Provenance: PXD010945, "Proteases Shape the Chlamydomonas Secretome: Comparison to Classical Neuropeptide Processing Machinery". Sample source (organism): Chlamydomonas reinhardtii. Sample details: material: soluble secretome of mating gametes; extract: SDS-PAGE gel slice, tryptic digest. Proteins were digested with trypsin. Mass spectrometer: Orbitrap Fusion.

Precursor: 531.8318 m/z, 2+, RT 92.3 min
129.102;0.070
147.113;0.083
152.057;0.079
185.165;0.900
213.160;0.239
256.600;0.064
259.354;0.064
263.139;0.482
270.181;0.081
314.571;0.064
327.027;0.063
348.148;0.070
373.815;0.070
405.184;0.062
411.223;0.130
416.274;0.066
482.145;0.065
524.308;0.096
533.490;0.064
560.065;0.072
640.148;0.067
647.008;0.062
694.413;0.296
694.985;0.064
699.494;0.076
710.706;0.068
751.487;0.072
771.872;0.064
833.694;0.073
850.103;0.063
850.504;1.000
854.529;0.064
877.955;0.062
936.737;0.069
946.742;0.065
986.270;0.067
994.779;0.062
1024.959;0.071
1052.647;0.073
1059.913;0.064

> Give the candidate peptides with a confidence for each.
#1 LVGVGLLTYK: 0.99

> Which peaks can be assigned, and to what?
129.102 y1-H2O, 147.113 y1, 185.165 a2, 213.160 b2, 270.181 b3, 411.223 y3, 524.308 y4, 694.413 y6, 850.504 y8

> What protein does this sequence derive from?
Uncharacterized protein (CHLRE_17g728150v5, A8J6T1), residues 3 to 12.